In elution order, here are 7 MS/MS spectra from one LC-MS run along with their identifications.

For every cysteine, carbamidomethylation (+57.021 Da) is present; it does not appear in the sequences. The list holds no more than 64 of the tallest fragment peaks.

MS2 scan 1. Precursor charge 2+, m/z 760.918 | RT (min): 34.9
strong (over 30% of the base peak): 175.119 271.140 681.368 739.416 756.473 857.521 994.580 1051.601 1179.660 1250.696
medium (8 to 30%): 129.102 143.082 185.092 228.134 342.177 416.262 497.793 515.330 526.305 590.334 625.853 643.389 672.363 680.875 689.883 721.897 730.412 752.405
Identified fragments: 175.12 = y1 +R, 416.26 = y4 +AGL, 515.33 = y5 +V, 643.39 = y6 +Q, 756.47 = y7 +L, 857.52 = y8 +T, 994.58 = y9 +H, 497.79 = y9^2+, 1051.60 = y10 +G, 526.31 = y10^2+, 1179.66 = y11 +Q, 590.33 = y11^2+, 1250.70 = y12 +A, 625.85 = y12^2+, 689.88 = y13^2+ +Q, 143.08 = b1 +[Carbamyl]-V, 271.14 = b2 +Q, 342.18 = b3 +A, 680.88 = y13-H2O^2+, 681.37 = y13-NH3^2+, 752.41 = p-NH3^2+, 228.13 = int(QV)
Proposed peptide: [Carbamyl]-VQAQGHTLQVAGLR (0.99)
Modified residues: carbamylation on the N-terminus
Protein's organism: Homo sapiens
Residues whose order the peaks leave open: A11-L13

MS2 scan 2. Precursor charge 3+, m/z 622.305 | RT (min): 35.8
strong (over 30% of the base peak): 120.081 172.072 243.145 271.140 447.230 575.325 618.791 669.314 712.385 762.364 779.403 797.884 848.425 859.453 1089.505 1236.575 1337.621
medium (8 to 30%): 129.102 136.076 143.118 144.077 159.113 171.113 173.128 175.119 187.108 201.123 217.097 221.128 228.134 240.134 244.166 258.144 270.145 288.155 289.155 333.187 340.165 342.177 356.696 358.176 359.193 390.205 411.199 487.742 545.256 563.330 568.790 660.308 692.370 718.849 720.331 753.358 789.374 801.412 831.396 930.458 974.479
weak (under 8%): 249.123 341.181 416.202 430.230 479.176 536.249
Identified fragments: 175.12 = y1 +R, 333.19 = y3 +SA, 447.23 = y4 +N, 575.33 = y5 +K, 712.39 = y6 +H, 356.70 = y6^2+, 859.45 = y7 +F, 430.23 = y7^2+, 974.48 = y8 +D, 487.74 = y8^2+, 1089.51 = y9 +D, 545.26 = y9^2+, 1236.58 = y10 +F, 618.79 = y10^2+, 1337.62 = y11 +T, 669.31 = y11^2+, 718.85 = y12^2+ +V, 762.36 = y13^2+ +S, 797.88 = y14^2+ +A, 172.07 = b2 +[Carbamyl]-GA, 271.14 = b3 +V, 342.18 = b4 +A, 536.25 = y9-H2O^2+, 660.31 = y11-H2O^2+, 753.36 = y13-H2O^2+, 789.37 = y14-NH3^2+, 411.20 = b5-H2O, 144.08 = a2, 243.15 = a3, 143.12 = int(AV-CO), 159.11 = int(SV-CO), 171.11 = int(AV), 173.13 = int(VT-CO), 187.11 = int(SV), 201.12 = int(VT), 221.13 = int(TF-CO), 240.13 = int(VAS-H2O), 249.12 = int(TF), 258.14 = int(VAS), 270.15 = int(SVT-H2O), 288.16 = int(SVT), 359.19 = int(ASVT), 479.18 = int(TFDD), 120.08 = imm F
Proposed peptide: [Carbamyl]-GAVASVTFDDFHKNSAR (0.99)
Modified residues: carbamylation on the N-terminus
Protein's organism: Homo sapiens
Residues whose order the peaks leave open: G1-A2, S15-A16

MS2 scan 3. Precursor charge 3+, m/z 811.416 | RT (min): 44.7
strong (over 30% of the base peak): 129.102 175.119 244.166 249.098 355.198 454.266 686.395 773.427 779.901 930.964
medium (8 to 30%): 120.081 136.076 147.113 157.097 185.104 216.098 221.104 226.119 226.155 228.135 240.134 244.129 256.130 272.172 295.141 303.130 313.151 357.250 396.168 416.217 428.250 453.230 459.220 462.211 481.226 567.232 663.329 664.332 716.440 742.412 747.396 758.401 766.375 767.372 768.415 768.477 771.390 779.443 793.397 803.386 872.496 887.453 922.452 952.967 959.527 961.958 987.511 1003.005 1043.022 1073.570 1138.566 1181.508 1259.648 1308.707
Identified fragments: 175.12 = y1 +R, 686.40 = y7, 773.43 = y8 +S, 872.50 = y9 +V, 959.53 = y10 +S, 1073.57 = y11 +N, 1259.65 = y12 +W, 887.45 = y17^2+, 930.96 = y18^2+ +S, 987.51 = y19^2+ +I, 1138.57 = y22^2+ +SSQ, 157.10 = b1 +[Carbamyl]-L, 244.13 = b2 +S, 459.22 = b4 +SQ, 922.45 = b17^2+, 1043.02 = y20-NH3^2+, 226.12 = b2-H2O, 313.15 = b3-H2O, 129.10 = a1, 216.10 = int(SAG), 256.13 = int(SPA), 303.13 = int(SSQ), 355.20 = int(VSPA), 416.22 = int(SSQI)
Proposed peptide: [Carbamyl]-LSSQISAGEEKWNSVSPASAGKR (0.90)
Modified residues: carbamylation on the N-terminus
Protein's organism: Homo sapiens
Residues whose order the peaks leave open: S3-Q4, A7-K11, A18-K22

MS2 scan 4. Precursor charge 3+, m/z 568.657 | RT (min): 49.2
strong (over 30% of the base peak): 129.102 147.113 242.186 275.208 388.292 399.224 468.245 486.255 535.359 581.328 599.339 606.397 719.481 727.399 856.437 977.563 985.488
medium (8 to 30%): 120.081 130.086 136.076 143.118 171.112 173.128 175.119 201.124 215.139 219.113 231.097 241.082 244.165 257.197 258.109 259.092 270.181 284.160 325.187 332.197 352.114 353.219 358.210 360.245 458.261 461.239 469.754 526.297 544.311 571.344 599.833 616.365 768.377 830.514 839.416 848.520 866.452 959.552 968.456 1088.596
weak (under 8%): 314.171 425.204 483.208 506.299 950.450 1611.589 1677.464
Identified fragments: 147.11 = y1 +K, 275.21 = y2 +K, 388.29 = y3 +L, 535.36 = y4 +F, 606.40 = y5 +A, 719.48 = y6 +I, 360.25 = y6^2+, 848.52 = y7 +E, 977.56 = y8 +E, 171.11 = b1 +[Acetyl]-K, 270.18 = b2 +V, 399.22 = b3 +E, 486.26 = b4 +S, 599.34 = b5 +L, 727.40 = b6 +Q, 856.44 = b7 +E, 985.49 = b8 +E, 129.10 = y1-H2O, 130.09 = y1-NH3, 257.20 = y2-H2O, 830.51 = y7-H2O, 959.55 = y8-H2O, 1088.60 = y9-NH3, 544.31 = y9-H2O^2+, 468.25 = b4-H2O, 581.33 = b5-H2O, 839.42 = b7-NH3, 968.46 = b8-NH3, 143.12 = a1, 242.19 = a2, 458.26 = a4, 571.34 = a5, 173.13 = int(SL-CO), 201.12 = int(SL), 219.11 = int(AF), 231.10 = int(EE-CO), 241.08 = int(EE-H2O), 258.11 = int(QE), 259.09 = int(EE), 314.17 = int(EIA), 332.20 = int(IAF), 461.24 = int(EIAF), 120.08 = imm F
Proposed peptide: [Acetyl]-KVESLQEEIAFLKK (0.99)
Modified residues: acetylation on the N-terminus
Protein's organism: Homo sapiens
Residues whose order the peaks leave open: none

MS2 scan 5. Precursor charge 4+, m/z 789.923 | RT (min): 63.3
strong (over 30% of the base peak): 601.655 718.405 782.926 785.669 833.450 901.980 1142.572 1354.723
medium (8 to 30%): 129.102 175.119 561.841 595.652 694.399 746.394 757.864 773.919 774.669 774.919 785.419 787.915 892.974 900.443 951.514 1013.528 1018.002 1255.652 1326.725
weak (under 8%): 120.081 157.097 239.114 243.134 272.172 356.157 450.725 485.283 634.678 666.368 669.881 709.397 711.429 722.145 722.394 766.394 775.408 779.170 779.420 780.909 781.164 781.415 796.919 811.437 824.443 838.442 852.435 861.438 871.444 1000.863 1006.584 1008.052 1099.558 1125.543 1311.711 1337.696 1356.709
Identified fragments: 175.12 = y1 +R, 272.17 = y2 +P, 711.43 = y6, 561.84 = y10^2+, 669.88 = y12^2+ +TD, 718.41 = y13^2+ +P, 782.93 = y14^2+ +E, 833.45 = y15^2+ +T, 901.98 = y16^2+ +H, 601.66 = y16^3+, 951.51 = y17^2+ +V, 634.68 = y17^3+, 1008.05 = y18^2+ +L, 722.15 = y25^4+, 1000.86 = y26^3+ +D, 157.10 = b1 +[Carbamyl]-L, 900.44 = b7, 450.73 = b7^2+, 1013.53 = b8 +I, 1142.57 = b9 +E, 1255.65 = b10 +L, 1354.72 = b11 +V, 746.39 = b12^2+ +H, 796.92 = b13^2+ +T, 861.44 = b14^2+ +E, 1018.00 = b17^2+ +PTD, 694.40 = y6-NH3, 1006.58 = y9-NH3, 709.40 = y13-H2O^2+, 773.92 = y14-H2O^2+, 824.44 = y15-H2O^2+, 892.97 = y16-H2O^2+, 1125.54 = b9-NH3, 1337.70 = b11-NH3, 787.92 = b13-H2O^2+, 852.44 = b14-H2O^2+, 129.10 = a1, 1326.73 = a11, 785.42 = p-H2O^4+, 785.67 = p-NH3^4+, 239.11 = int(HT), 243.13 = int(LE), 722.39 = y25^4+ 13C
Proposed peptide: [Carbamyl]-LDLERETIELVHTEPTDVAQLPSRVPR (0.99)
Modified residues: carbamylation on the N-terminus
Protein's organism: Homo sapiens
Residues whose order the peaks leave open: L3-T7, T16-D17, V18-L21, P22-V25

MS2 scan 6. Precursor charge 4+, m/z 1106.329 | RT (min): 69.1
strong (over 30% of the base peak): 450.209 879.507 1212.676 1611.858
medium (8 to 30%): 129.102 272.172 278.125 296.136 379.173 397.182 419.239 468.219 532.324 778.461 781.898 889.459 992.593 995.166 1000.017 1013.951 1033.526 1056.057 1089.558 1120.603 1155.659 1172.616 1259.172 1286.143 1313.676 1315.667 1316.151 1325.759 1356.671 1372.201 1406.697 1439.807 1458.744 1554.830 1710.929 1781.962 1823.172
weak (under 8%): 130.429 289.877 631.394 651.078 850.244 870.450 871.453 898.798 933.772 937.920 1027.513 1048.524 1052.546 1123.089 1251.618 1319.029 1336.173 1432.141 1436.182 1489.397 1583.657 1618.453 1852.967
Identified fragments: 272.17 = y2 +PR, 419.24 = y3 +F, 532.32 = y4 +L, 631.39 = y5 +V, 778.46 = y6 +F, 879.51 = y7 +T, 992.59 = y8 +I, 1155.66 = y9 +Y, 1212.68 = y10 +G, 1325.76 = y11 +I, 1439.81 = y12 +N, 1554.83 = y13 +D, 1611.86 = y14 +G, 1710.93 = y15 +V, 1781.96 = y16 +A, 1319.03 = y35^3+, 296.14 = b3 +ASH, 397.18 = b4 +T, 468.22 = b5 +A, 1052.55 = b10, 1056.06 = b19^2+, 995.17 = b28^3+, 278.13 = b3-H2O, 379.17 = b4-H2O, 450.21 = b5-H2O
Proposed peptide: ASHTAPQVLFSHREPPLELKDTDAAVGDNIGYITFVLFPR (0.99)
Modified residues: none
Protein's organism: Homo sapiens
Residues whose order the peaks leave open: A1-H3, P6-F10, S11-L19, K20-A24, P39-R40

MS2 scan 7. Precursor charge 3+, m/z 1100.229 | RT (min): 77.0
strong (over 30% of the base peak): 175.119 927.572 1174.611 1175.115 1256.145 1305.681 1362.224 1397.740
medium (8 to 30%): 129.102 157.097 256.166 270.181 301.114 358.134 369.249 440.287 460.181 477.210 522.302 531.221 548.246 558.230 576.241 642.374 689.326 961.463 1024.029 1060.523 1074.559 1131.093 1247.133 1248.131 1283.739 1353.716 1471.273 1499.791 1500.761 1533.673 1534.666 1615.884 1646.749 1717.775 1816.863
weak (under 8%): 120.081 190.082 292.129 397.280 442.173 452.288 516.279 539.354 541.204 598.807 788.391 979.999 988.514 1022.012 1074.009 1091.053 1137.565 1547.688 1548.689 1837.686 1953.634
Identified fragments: 175.12 = y1 +R, 927.57 = y7, 1283.74 = y10 +LQD, 642.37 = y10^2+, 988.51 = y16^2+, 1024.03 = y17^2+ +A, 1074.56 = y18^2+ +T, 1131.09 = y19^2+ +I, 1174.61 = y20^2+ +S, 1256.15 = y21^2+ +Y, 1305.68 = y22^2+ +V, 1362.22 = y23^2+ +L, 1397.74 = y24^2+ +A, 1471.27 = y25^2+ +F, 1499.79 = y26^2+ +G, 301.11 = b3 +N[Deamidated]GQ, 358.13 = b4 +G, 576.24 = b6 +FA, 689.33 = b7 +L, 788.39 = b8 +V, 980.00 = y16-NH3^2+, 1247.13 = y21-H2O^2+, 1353.72 = y23-NH3^2+, 558.23 = b6-H2O, 548.25 = a6, 120.08 = imm F, 1175.12 = y20^2+ 13C
Proposed peptide: N[Deamidated]GQGFALVYSITAQSTFNDLQDLREQILR (0.95)
Modified residues: deamidation on N1
Residues whose order the peaks leave open: N1-Q3, Q14-D19, L20-D22, L23-L28

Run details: The sample was taken from Homo sapiens. Experimental condition: clinical group: histologically normal; time: adult; material: natural killer cells; extract: basic reversed-phase peptide fractionation; method: basic reversed-phase fractionation, LTQ Orbitrap Elite; fraction: 08. For digestion, trypsin was used. Fragmentation by HCD.